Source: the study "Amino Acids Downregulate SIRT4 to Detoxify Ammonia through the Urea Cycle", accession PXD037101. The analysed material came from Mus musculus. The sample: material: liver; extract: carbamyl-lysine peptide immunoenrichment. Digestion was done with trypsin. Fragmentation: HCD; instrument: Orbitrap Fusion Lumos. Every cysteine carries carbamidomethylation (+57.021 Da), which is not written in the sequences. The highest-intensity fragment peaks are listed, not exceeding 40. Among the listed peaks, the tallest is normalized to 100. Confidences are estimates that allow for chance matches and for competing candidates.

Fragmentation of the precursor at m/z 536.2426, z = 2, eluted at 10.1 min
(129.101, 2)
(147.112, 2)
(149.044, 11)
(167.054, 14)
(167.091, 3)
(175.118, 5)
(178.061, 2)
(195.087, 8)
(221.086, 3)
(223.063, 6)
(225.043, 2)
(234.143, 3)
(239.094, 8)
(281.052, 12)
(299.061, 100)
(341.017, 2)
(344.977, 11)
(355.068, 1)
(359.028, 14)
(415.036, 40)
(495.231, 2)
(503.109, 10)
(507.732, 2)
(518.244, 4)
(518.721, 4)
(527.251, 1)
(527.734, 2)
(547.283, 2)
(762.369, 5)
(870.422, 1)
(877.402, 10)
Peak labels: {"y1": 175.118, "y5": 547.283, "y7": 762.369, "y8": 877.402, "y9²⁺": 507.732, "b2": 195.087, "a2": 167.091, "prec-NH3²⁺": 527.734}
Best match: GHDNTGVTDR
Chance of being right: 0.90
Modifications: none; Calculated mass: 1070.4741 Da; Precursor error: -3.2 ppm; Protein: Peroxisomal ATPase PEX1 (Pex1, Q5BL07); Order taken from the database: N4-T5, G6-D9